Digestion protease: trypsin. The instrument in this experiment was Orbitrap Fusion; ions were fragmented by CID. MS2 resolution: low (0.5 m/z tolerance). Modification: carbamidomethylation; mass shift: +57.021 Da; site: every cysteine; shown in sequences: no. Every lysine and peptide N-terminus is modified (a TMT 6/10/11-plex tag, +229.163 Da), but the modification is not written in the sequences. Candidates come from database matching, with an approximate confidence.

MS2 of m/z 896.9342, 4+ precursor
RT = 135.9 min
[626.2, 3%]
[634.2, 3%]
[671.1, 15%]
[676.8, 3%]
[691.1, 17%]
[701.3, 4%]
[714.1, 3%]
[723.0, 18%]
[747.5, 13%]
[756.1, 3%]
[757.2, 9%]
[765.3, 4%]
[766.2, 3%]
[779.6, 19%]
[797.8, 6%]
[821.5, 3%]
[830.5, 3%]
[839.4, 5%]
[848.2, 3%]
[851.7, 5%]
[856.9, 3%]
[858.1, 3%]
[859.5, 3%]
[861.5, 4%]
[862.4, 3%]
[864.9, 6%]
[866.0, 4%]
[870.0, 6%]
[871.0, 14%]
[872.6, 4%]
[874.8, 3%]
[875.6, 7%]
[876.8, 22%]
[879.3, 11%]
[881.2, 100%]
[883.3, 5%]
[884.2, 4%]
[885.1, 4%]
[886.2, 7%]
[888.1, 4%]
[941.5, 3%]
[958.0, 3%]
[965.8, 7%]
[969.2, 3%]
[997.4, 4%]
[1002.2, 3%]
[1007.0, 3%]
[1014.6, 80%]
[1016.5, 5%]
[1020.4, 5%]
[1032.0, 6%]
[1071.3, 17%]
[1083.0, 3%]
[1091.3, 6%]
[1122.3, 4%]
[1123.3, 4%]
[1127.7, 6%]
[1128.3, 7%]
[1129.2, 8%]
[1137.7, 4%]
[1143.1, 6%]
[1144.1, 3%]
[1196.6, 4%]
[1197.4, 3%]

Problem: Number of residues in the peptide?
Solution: It has 26 residues.

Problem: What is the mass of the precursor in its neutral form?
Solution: M = (m/z − 1.00728) × 4 = 3583.708 Da.

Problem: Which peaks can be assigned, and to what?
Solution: 723.0 -> b11^2; 747.5 -> b5; 757.2 -> y10^2; 779.6 -> b12^2; 1014.6 -> y14^2; 1071.3 -> y15^2

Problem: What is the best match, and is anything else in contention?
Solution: M[Oxidation]DVVGTGQCHNIPCEEGDKLQLFCFR (almost certain)

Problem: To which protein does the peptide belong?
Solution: Gamma-interferon-inducible protein 16 (IFI16, Q16666), residues 343 to 368.

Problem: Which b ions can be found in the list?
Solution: b5, b11 and b12.